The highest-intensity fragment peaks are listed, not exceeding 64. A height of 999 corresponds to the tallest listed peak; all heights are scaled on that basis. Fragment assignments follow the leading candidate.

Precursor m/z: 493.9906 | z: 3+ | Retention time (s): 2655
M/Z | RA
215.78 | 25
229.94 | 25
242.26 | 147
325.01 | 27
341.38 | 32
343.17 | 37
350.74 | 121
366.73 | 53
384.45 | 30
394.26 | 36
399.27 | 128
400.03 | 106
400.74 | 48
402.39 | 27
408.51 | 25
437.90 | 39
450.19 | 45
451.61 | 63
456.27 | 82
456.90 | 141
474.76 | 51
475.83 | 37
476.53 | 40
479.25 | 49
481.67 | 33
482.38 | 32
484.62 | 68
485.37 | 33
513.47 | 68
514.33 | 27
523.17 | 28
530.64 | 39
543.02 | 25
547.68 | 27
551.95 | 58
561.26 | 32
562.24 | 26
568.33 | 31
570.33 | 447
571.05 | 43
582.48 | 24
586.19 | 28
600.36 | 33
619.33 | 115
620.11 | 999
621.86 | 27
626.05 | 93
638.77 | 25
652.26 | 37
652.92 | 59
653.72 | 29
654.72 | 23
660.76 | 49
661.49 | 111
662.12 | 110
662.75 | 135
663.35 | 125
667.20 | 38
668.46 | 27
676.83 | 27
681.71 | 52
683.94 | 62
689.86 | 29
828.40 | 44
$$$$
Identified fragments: y3 +PAR 343.17; y4^2 +K(+229.16) 350.74; y6^2 +LV 456.90; y8^2 +NI 570.33; y9^2 +V 620.11; b2 +LQ 242.26; b5 +VNI 568.33; b6-H2O 663.35
Top candidate: LQVNILVK(+229.16)PAR [99%]
Intensity explained: 43% | Bond coverage: 5 of 10 | Observed mass: 1478.950 Da | Stretches of unproven order: L1-Q2, N4-I5, L6-V7, P9-R11

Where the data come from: Species listed for the study: Homo sapiens and Mus musculus. Sample conditions: material: sorted blood reticulocytes; method: TMT multiplexed, SPS-MS3 with FAIMS; fraction: BPRP fraction 02. Digestion protease: trypsin. Fragmentation by CID. Low-resolution MS/MS; allow 0.5 m/z on fragment masses.